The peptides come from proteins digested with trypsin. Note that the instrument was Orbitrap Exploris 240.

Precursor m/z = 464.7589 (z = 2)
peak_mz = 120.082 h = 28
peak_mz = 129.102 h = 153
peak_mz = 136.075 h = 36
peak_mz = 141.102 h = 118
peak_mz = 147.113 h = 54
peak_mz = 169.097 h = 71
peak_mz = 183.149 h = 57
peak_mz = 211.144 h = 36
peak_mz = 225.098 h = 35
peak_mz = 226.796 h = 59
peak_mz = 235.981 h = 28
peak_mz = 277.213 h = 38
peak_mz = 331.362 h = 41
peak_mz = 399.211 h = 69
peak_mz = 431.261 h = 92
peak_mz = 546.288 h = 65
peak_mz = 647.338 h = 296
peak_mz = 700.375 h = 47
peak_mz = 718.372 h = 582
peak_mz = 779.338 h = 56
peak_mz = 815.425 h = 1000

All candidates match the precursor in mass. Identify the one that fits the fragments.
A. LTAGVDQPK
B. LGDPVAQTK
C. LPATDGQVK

C
Matching the b and y ions to the spectrum gives 2 for A, 2 for B and 7 for C.

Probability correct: 99%
Assigned peaks:
815.43,y8
718.37,y7
647.34,y6
129.10,y1-H2O
141.10,int. PA-CO
431.26,y4
169.10,int. PA
399.21,y8-H2O++
546.29,y5
183.15,a2
147.11,y1
211.14,b2